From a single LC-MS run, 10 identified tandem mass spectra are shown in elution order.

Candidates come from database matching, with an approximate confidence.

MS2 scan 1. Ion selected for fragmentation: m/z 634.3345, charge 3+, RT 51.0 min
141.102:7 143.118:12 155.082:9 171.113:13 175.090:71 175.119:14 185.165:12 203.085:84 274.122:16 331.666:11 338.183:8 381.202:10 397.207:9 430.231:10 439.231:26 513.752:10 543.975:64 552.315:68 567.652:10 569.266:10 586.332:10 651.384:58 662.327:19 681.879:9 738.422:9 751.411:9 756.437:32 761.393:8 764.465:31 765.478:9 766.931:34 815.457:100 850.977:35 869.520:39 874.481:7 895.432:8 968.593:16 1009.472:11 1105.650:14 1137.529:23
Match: VAINHSGTDGGQLVITYR
Estimated probability: 0.99
Mass error: +0.7 ppm | Intensity explained: 33% | Protein's organism: Paracoccus denitrificans | Neutral mass: 1899.982 Da
Explained peaks: 175.119 y(1); 338.183 y(2); 439.231 y(3); 552.315 y(4); 651.384 y(5); 764.465 y(6); 171.113 b(2); 895.432 b(9); 1009.472 b(11); 1137.529 b(12); 569.266 b(12)^2+; 662.327 b(7)-NH3; 331.666 b(7)-NH3^2+; 143.118 a(2)
Probable co-eluting peptide: AMAPGLEQHVIGIRPGEK/3 at m/z 635.01, with 203.085 b(2); 274.122 b(3); 430.231 y(4); 586.332 y(5); 756.437 y(7); 869.520 y(8); 968.593 y(9); 1105.650 y(10)

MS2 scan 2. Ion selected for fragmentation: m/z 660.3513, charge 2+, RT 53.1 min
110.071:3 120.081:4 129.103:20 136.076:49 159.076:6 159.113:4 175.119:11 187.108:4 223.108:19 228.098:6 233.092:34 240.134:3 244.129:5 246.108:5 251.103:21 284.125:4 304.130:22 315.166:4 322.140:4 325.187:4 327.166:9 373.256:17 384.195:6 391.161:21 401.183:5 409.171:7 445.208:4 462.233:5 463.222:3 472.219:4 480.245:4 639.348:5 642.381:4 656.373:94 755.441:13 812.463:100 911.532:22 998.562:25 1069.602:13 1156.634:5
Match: YSASVGVPADVVR
Estimated probability: 0.99
Mass error: -0.1 ppm | Intensity explained: 88% | Protein's organism: Paracoccus denitrificans | Neutral mass: 1318.688 Da
Explained peaks: 175.119 y(1); 373.256 y(3); 656.373 y(6); 755.441 y(7); 812.463 y(8); 911.532 y(9); 998.562 y(10); 1069.602 y(11); 1156.634 y(12); 251.103 b(2); 322.140 b(3); 409.171 b(4); 639.348 y(6)-NH3; 233.092 b(2)-H2O; 304.130 b(3)-H2O; 391.161 b(4)-H2O; 223.108 a(2); 159.076 int(SA); 159.113 int(SV-CO); 187.108 int(SV); 228.098 int(SAS-H2O); 244.129 int(SVG); 246.108 int(SAS); 284.125 int(PAD); 315.166 int(ASVG); 325.187 int(GVPA); 136.076 imm(Y)

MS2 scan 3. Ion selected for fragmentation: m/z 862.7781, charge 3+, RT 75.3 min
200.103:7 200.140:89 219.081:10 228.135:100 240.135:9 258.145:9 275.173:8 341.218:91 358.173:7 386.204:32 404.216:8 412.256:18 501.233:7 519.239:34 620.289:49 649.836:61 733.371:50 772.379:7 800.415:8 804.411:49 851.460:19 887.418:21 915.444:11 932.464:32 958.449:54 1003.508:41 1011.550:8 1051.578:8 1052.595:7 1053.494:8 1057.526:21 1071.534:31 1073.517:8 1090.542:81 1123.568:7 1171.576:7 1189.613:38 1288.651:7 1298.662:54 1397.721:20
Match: NLIADAKGEVTADVVSAQALTDEQK
Estimated probability: 0.99
Mass error: -2.3 ppm | Intensity explained: 81% | Protein's organism: Paracoccus denitrificans | Neutral mass: 2585.312 Da
Explained peaks: 275.173 y(2); 404.216 y(3); 519.239 y(4); 620.289 y(5); 733.371 y(6); 804.411 y(7); 932.464 y(8); 1003.508 y(9); 1090.542 y(10); 1189.613 y(11); 1123.568 y(22)^2+; 228.135 b(2); 341.218 b(3); 412.256 b(4); 1011.550 b(10); 1298.662 b(13); 649.836 b(13)^2+; 1397.721 b(14); 258.145 y(2)-NH3; 386.204 y(3)-H2O; 501.233 y(4)-H2O; 915.444 y(8)-NH3; 1073.517 y(10)-NH3; 200.140 a(2); 200.103 int(AQ); 358.173 int(SAQA)

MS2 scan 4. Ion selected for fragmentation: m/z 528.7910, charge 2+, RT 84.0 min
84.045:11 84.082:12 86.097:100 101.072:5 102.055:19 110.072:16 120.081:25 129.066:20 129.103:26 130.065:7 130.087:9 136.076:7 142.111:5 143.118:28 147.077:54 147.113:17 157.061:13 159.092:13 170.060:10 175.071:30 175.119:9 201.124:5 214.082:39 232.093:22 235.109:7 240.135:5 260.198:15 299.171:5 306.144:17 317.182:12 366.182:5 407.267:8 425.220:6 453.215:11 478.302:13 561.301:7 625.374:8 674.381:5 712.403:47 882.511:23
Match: SSGISFAFIK
Estimated probability: 0.99
Mass error: +2.2 ppm | Intensity explained: 73% | Protein's organism: Paracoccus denitrificans | Neutral mass: 1055.567 Da
Explained peaks: 147.113 y(1); 260.198 y(2); 407.267 y(3); 478.302 y(4); 625.374 y(5); 712.403 y(6); 882.511 y(8); 175.071 b(2); 232.093 b(3); 129.103 y(1)-H2O; 130.087 y(1)-NH3; 157.061 b(2)-H2O; 214.082 b(3)-H2O; 147.077 a(2); 201.124 int(IS); 235.109 int(SF); 306.144 int(SFA); 366.182 int(FAF); 453.215 int(SFAF); 84.082 imm(K-NH3); 86.097 imm(L/I); 120.081 imm(F)

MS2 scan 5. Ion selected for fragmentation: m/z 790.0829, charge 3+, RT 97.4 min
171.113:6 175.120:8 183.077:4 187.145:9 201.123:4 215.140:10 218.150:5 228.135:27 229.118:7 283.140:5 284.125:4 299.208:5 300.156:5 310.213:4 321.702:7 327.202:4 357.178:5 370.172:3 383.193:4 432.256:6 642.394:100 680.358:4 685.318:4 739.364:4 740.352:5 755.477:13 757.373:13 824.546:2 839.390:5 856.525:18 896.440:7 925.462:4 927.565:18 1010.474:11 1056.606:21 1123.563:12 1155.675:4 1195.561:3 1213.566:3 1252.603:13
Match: LTLDAENPANSSVEATIPLSGLR
Estimated probability: 0.99
Mass error: -0.5 ppm | Intensity explained: 71% | Protein's organism: Paracoccus denitrificans | Neutral mass: 2367.227 Da
Explained peaks: 175.120 y(1); 432.256 y(4); 642.394 y(6); 321.702 y(6)^2+; 755.477 y(7); 856.525 y(8); 927.565 y(9); 1056.606 y(10); 1155.675 y(11); 215.140 b(2); 757.373 b(7); 925.462 b(9); 1213.566 b(12); 310.213 b(3)-H2O; 739.364 b(7)-H2O; 740.352 b(7)-NH3; 1195.561 b(12)-H2O; 187.145 a(2); 171.113 int(GL); 201.123 int(LS); 229.118 int(LD); 283.140 int(NPA); 300.156 int(LDA); 370.172 int(PANS)

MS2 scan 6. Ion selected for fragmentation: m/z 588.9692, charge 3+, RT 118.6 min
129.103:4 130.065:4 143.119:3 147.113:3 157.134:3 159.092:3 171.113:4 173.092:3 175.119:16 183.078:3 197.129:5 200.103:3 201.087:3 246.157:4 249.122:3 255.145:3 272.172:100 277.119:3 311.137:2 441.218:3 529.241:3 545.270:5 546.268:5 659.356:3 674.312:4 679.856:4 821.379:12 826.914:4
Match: QGAAFALLTAFEASDPR
Estimated probability: 0.90
Mass error: +0.9 ppm | Intensity explained: 79% | Protein's organism: Paracoccus denitrificans | Neutral mass: 1763.886 Da
Explained peaks: 175.119 y(1); 272.172 y(2); 545.270 y(5); 674.312 y(6); 821.379 y(7); 546.268 b(6); 659.356 b(7); 255.145 y(2)-NH3; 311.137 b(4)-NH3; 529.241 b(6)-NH3; 173.092 int(TA); 183.078 int(EA-H2O); 200.103 int(GAA); 201.087 int(EA); 249.122 int(FE-CO); 277.119 int(FE)

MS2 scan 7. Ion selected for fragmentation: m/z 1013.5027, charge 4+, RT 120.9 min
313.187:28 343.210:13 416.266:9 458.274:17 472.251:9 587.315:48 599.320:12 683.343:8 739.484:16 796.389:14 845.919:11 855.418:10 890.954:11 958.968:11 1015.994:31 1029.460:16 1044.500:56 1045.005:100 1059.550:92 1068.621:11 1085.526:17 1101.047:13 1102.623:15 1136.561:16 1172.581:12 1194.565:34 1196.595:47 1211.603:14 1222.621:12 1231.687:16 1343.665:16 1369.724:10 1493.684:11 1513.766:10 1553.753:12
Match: QLAEQEGEGRLPDSVVAAIGGGSNAMGLFHPFLDEPSVR
Estimated probability: 0.90
Mass error: -2.2 ppm | Intensity explained: 75% | Protein's organism: Paracoccus denitrificans | Neutral mass: 4049.982 Da
Explained peaks: 458.274 y(4); 587.315 y(5); 1059.550 y(9); 1196.595 y(10); 1343.665 y(11); 1513.766 y(13); 958.968 y(17)^2+; 1015.994 y(19)^2+; 1044.500 y(20)^2+; 1101.047 y(21)^2+; 1136.561 y(22)^2+; 313.187 b(3); 1211.603 b(11); 343.210 y(3)-H2O; 1194.565 b(11)-NH3; 1493.684 b(14)-NH3; 796.389 b(15)-H2O^2+; 845.919 b(16)-H2O^2+; 1045.005 y(20)^2+ isotope

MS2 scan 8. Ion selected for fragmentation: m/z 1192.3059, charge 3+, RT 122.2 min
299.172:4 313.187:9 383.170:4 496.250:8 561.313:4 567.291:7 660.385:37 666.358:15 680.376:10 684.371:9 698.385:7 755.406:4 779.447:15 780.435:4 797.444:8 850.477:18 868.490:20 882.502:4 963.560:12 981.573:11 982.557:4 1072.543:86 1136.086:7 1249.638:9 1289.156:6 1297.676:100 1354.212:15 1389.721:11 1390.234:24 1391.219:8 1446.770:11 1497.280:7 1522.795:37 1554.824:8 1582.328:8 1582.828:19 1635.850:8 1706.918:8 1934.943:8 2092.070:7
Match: LAVGAGGGTLALPPEGEIRPLYAAIDPAEDVPFAAR
Estimated probability: 0.90
Mass error: +3.6 ppm | Intensity explained: 71% | Protein's organism: Paracoccus denitrificans | Neutral mass: 3573.896 Da
Explained peaks: 561.313 y(5); 660.385 y(6); 1072.543 y(10); 1136.086 y(21)^2+; 1297.676 y(24)^2+; 1354.212 y(25)^2+; 1389.721 y(26)^2+; 1582.328 y(31)^2+; 684.371 b(9); 797.444 b(10); 868.490 b(11); 981.573 b(12); 1289.156 y(24)-NH3^2+; 666.358 b(9)-H2O; 779.447 b(10)-H2O; 850.477 b(11)-H2O; 963.560 b(12)-H2O; 299.172 int(AVGA); 1390.234 y(26)^2+ isotope; 1582.828 y(31)^2+ isotope

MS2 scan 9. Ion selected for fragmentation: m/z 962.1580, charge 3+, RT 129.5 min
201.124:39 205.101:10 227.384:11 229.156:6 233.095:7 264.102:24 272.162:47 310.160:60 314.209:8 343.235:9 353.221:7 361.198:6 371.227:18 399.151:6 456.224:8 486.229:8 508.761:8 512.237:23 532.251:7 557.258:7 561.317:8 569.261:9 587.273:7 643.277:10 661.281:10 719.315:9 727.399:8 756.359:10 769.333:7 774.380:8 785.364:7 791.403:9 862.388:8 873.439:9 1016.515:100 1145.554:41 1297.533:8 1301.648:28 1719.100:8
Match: SLAVLDGAIC[Carbamidomethyl]LLDGNAGVEPQTETVWR
Estimated probability: 0.90
Mass error: +2.9 ppm | Intensity explained: 55% | Protein's organism: Paracoccus denitrificans | Neutral mass: 2883.452 Da
Explained peaks: 361.198 y(2); 561.317 y(4); 791.403 y(6); 1016.515 y(8); 508.761 y(8)^2+; 1145.554 y(9); 1301.648 y(11); 201.124 b(2); 272.162 b(3); 371.227 b(4); 727.399 b(8); 774.380 y(6)-NH3; 353.221 b(4)-H2O; 343.235 a(4); 557.258 int(PQTET)

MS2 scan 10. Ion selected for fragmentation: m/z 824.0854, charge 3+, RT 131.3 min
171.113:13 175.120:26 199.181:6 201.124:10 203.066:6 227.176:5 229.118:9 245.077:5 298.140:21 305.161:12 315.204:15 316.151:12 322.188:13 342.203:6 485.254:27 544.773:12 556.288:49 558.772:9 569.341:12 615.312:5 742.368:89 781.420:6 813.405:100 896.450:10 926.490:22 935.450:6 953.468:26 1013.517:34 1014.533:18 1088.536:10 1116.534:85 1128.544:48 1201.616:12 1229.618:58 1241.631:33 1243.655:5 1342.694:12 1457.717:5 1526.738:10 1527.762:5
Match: AVELRPDDGYILDSLAWAYFR
Estimated probability: 0.99
Mass error: +0.6 ppm | Intensity explained: 92% | Protein's organism: Paracoccus denitrificans | Neutral mass: 2469.234 Da
Explained peaks: 175.120 y(1); 322.188 y(2); 485.254 y(3); 556.288 y(4); 742.368 y(5); 813.405 y(6); 926.490 y(7); 1013.517 y(8); 1128.544 y(9); 1241.631 y(10); 171.113 b(2); 569.341 b(5); 781.420 b(7); 896.450 b(8); 953.468 b(9); 1116.534 b(10); 558.772 b(10)^2+; 1229.618 b(11); 615.312 b(11)^2+; 1342.694 b(12); 1457.717 b(13); 305.161 y(2)-NH3; 1526.738 b(14)-H2O; 1088.536 a(10); 1201.616 a(11); 199.181 int(IL-CO); 201.124 int(SL); 203.066 int(DS); 227.176 int(IL); 229.118 int(VE); 298.140 int(LDS-H2O); 316.151 int(LDS); 342.203 int(VEL)

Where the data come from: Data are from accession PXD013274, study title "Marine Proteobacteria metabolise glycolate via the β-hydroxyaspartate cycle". The sample was taken from Paracoccus denitrificans PD1222. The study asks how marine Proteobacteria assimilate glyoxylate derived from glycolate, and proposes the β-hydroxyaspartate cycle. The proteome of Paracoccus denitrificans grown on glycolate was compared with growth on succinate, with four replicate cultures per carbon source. Sample conditions: strain: PD1222; material: cells; time: mid-exponential phase; extract: SDS lysate, tryptic peptides (SP3). Protein digestion was performed with trypsin. Spectrometer: Q Exactive.